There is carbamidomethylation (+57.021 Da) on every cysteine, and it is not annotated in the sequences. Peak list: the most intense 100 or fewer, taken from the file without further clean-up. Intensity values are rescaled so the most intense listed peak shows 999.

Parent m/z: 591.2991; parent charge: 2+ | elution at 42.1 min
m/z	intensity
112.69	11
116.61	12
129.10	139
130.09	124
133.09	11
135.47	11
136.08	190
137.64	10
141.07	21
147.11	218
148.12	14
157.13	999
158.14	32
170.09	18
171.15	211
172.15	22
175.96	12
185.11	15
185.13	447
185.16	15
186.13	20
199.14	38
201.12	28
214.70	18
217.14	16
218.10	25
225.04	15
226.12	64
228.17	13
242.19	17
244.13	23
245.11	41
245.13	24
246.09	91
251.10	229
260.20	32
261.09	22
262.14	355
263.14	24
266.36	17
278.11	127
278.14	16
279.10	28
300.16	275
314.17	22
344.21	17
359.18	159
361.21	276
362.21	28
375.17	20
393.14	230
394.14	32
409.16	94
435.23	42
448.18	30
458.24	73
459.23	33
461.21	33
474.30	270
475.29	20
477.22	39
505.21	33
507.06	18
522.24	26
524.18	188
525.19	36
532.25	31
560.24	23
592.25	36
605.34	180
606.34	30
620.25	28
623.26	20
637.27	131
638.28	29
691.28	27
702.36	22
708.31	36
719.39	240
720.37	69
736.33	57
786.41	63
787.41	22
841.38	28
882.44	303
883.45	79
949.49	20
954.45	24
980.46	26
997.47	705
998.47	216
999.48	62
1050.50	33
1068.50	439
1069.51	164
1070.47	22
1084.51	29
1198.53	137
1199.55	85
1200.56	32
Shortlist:
1) LADYNMLVDK - 99%
Mods: none
Calculated monoisotopic mass: 1180.5798 Da
Protein match: Intraflagellar transport protein 74 homolog (IFT74, Q96LB3)
Residues: 150-159
Protein's organism: Homo sapiens
Precursor neutral mass: 1180.584 Da
Annotated peaks:
ion	m/z
y1-18	129.10
y1-17	130.09
immonium Y	136.08
y1	147.11
y1 M+1	148.12
a2	157.13
a2 M+1	158.14
b2	185.13
b2 M+1	186.13
ML-28 internal	217.14
NM-28 internal	218.10
y2-18	244.13
y2-17	245.11
ML internal	245.13
NM internal	246.09
DY-28 internal	251.10
y2	262.14
y2 M+1	263.14
YN internal	278.11
DY internal	279.10
b3	300.16
NML internal	359.18
y3	361.21
y3 M+1	362.21
DYN internal	393.14
DYN internal M+1	394.14
YNM internal	409.16
NMLV internal	458.24
MLVD internal	459.23
y4	474.30
YNML internal	522.24
DYNM internal	524.18
DYNM internal M+1	525.19
b5-17	560.24
y5	605.34
y5 M+1	606.34
b6-17	691.28
y6-17	702.36
b6	708.31
y6	719.39
y7	882.44
y7 M+1	883.45
y8	997.47
y8 M+1	998.47
y9-18	1050.50
y9	1068.50
y9 M+1	1069.51

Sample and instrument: Sample species: Homo sapiens. Fragment ions were generated by HCD.